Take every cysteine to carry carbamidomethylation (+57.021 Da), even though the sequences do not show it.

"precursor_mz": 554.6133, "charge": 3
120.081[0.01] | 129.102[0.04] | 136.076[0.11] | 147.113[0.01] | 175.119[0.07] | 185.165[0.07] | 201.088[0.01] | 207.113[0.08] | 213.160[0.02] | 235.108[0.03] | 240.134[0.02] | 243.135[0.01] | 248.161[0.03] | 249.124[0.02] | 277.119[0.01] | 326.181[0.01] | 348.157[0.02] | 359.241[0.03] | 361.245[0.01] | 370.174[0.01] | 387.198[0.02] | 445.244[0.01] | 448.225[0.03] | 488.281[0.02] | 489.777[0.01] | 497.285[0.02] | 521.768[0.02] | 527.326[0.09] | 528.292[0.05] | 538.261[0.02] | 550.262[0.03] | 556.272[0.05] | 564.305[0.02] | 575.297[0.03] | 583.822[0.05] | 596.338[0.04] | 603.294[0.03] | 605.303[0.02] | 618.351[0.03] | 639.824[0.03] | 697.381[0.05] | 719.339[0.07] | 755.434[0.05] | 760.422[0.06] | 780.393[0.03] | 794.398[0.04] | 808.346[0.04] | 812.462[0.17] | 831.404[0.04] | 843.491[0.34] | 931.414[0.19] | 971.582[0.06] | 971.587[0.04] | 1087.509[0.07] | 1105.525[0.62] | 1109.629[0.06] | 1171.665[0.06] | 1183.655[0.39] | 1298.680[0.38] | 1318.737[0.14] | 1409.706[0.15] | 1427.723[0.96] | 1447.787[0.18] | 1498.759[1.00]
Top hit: YAEDQSRGPAVEALR
Estimated probability: 0.99
Next best: none close
Chemical formula: C70H112N22O25 | Explained intensity: 54% | Bond coverage: 9 of 14 | Neutral mass: 1660.818 Da
Interpreted peaks: 1498.759 is y14 | 1427.723 is y13 | 1183.655 is y11 | 1298.680 is y12 | 812.462 is y8 | 1409.706 is y13-H2O | 136.076 is Imm-Y | 207.113 is a2 | 175.119 is y1 | 755.434 is y7 | 583.822 is y11-NH3++ | 235.108 is b2 | 359.241 is y3 | 488.281 is y4 | 201.088 is internal-AE
Looks chimeric with: VIEFAEKPKGEALTK (3+, m/z 553.98): 147.113 is y1 | 213.160 is b2 | 248.161 is y2 | 361.245 is y3 | 843.491 is y8 | 971.587 is y9 | 1171.665 is y11 | 1318.737 is y12 | 1447.787 is y13

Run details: Origin (species): Chlamydomonas reinhardtii. Sample details: material: cells, membrane-enriched pellet; treatment: UV-B; time: 16 h; medium: High Salt Medium. Proteolysis: trypsin. The mass spectrometer was Q Exactive HF.